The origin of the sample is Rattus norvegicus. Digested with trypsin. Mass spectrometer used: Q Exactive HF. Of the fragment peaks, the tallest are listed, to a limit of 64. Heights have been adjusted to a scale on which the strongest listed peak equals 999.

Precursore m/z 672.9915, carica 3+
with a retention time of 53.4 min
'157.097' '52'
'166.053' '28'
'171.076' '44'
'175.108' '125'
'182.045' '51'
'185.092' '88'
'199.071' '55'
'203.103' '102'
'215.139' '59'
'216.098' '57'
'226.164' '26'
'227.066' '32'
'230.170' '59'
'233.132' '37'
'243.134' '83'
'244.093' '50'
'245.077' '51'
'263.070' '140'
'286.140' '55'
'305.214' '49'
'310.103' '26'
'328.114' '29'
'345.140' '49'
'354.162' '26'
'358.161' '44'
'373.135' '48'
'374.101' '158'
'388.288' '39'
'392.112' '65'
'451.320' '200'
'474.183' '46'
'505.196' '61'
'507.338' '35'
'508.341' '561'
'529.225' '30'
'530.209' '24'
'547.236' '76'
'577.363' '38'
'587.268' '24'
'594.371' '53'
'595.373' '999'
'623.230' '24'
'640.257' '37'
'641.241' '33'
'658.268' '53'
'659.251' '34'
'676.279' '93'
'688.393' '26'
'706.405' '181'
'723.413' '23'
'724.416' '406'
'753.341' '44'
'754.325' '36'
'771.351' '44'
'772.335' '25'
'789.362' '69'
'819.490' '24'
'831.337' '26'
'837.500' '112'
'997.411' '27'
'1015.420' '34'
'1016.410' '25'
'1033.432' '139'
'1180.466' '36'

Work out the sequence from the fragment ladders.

The neutral mass is 2015.953 Da for the 3+ precursor at m/z 672.9915.

Series: y; read from: C-terminus; start: water plus a proton (19.018):
y1 451.320: +432.302 = K(+304.21)
y2 508.341: +57.021 = G
y3 595.373: +87.032 = S
y4 724.416: +129.043 = E
y5 837.500: +113.084 = L/I
Final y -> MH+: 1179.46 = unidentified residues

b fragments, read from the N-terminus, starting with one proton (1.007):
b2 203.103: +202.096 = perhaps A + M, or T + T (order unknown)
b? 547.236: +344.133 = unidentified residues
b? 676.279: +129.043 = E
b? 789.362: +113.083 = L/I
b? 1033.432: +244.070 = perhaps D + E, or M(+15.99) + P (order unknown)
b? 1180.466: +147.034 = M(+15.99)

Combined: [202.096 Da][344.133 Da]EL[244.070 Da]M[Oxidation]LESGK[TMTpro]. These steps give only the mass of each gap. L = Leu or Ile.

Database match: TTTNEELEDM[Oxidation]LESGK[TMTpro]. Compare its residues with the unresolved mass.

202.096: TT, 202.095 by calculation
344.133: TNE, 344.133 by calculation
244.070: ED, 244.070 by calculation
The whole peptide comes to 2015.953 Da, against 2015.953 measured.

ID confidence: 99%
Peak assignments:
  175.108 a2
  185.092 b2-H2O
  203.103 b2
  215.139 int. EL-CO
  216.098 int. TN
  226.164 y1 2+
  227.066 int. ED-H2O
  243.134 int. EL
  244.093 int. NE
  245.077 int. ED
  263.070 int. DM[Oxidation]
  286.140 b3-H2O
  305.214 cleaved tag
  345.140 int. TNE
  358.161 int. LED
  373.135 int. NEE
  374.101 int. EDM[Oxidation]-H2O
  392.112 int. EDM[Oxidation]
  451.320 y1
  474.183 int. TNEE
  505.196 int. LEDM[Oxidation]
  508.341 y2
  529.225 b5-H2O
  530.209 b5-NH3
  547.236 b5
  577.363 y3-H2O
  595.373 y3
  658.268 b6-H2O
  659.251 b6-NH3
  676.279 b6
  706.405 y4-H2O
  724.416 y4
  771.351 b7-H2O
  772.335 b7-NH3
  789.362 b7
  819.490 y5-H2O
  837.500 y5
  1015.420 b9-H2O
  1016.410 b9-NH3
  1033.432 b9
  1180.466 b10